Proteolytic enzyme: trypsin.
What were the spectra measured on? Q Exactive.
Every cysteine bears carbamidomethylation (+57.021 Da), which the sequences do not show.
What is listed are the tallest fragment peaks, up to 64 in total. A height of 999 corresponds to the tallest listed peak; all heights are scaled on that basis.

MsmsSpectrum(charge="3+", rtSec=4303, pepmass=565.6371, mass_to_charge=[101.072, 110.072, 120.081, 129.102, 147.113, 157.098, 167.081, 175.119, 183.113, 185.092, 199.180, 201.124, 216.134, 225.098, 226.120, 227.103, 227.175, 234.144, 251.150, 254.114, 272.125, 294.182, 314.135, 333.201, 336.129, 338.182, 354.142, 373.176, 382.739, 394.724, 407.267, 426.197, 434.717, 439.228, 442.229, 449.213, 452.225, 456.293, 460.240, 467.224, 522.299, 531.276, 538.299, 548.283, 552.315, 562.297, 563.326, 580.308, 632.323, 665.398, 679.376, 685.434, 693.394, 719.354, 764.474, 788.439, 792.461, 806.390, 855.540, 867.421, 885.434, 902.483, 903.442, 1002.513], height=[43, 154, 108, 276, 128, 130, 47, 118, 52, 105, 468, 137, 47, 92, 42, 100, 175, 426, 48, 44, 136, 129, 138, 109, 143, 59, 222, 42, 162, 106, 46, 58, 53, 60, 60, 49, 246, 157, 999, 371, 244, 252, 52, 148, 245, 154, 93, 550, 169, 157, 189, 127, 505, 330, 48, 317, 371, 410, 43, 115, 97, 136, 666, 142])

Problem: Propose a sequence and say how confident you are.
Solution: LLESHLVPSSTAPESK
Probability correct: 0.99

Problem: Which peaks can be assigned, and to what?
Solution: 147.113 y1 | 234.144 y2 | 460.240 y4 | 531.276 y5 | 632.323 y6 | 719.354 y7 | 806.390 y8 | 903.442 y9 | 452.225 y9 2+ | 1002.513 y10 | 227.175 b2 | 580.308 b5 | 693.394 b6 | 792.461 b7 | 129.102 y1-H2O | 216.134 y2-H2O | 442.229 y4-H2O | 885.434 y9-H2O | 562.297 b5-H2O | 199.180 a2 | 552.315 a5 | 665.398 a6 | 157.098 internal PS-CO | 167.081 internal PS-H2O | 185.092 internal PS | 225.098 internal SH | 227.103 internal PE | 251.150 internal HL | 254.114 internal PSS-H2O | 272.125 internal PSS | 314.135 internal PES | 336.129 internal ESH-H2O | 338.182 internal SHL | 354.142 internal ESH | 467.224 internal LESH | 110.072 H immonium

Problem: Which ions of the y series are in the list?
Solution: y1, y2, y4, y5, y6, y7, y8, y9 and y10.

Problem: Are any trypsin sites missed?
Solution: None.

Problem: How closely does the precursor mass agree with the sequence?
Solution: The error is +0.5 ppm relative to the theoretical m/z of 565.6368.